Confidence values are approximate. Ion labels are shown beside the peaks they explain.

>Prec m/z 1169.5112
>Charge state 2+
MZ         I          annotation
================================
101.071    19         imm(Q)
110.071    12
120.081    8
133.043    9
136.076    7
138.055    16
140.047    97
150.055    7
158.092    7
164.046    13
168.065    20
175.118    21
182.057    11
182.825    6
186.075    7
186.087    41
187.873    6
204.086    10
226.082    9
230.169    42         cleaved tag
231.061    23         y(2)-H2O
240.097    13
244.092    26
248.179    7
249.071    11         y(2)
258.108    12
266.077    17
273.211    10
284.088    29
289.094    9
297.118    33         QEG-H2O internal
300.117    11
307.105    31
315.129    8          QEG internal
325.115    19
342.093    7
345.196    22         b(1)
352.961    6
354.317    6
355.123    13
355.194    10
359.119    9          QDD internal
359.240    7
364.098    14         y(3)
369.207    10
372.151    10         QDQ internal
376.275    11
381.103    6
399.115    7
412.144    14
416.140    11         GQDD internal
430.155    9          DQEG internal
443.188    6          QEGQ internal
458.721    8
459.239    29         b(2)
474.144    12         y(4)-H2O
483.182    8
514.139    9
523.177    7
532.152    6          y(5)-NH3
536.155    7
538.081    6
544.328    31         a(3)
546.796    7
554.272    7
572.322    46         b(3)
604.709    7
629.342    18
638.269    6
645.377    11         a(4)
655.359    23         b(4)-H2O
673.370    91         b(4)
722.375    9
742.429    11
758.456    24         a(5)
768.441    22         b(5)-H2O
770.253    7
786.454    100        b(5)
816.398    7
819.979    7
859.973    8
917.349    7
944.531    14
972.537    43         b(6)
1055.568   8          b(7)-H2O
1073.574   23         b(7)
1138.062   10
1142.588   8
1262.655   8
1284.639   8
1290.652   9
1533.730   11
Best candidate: (tmt)-DNLTLWTSEQDQEGQDDD
Confidence in the match: confident, 99%
Other candidates: -
Formula: C93[13C]4H145N24[15N]O42; Theoretical neutral mass: 2337.0083 Da; Precursor error: -0.2 ppm; Explained intensity: 46%; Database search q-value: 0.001; Measured neutral mass: 2337.008 Da; Order not fixed by the main ion series: S8-Q15

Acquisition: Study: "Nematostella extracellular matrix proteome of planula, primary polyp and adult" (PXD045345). Sample organism: Nematostella vectensis. Conditions of this sample: material: decellularized mesoglea (extracellular matrix). Digestion protease: trypsin. Spectra were acquired on Q Exactive.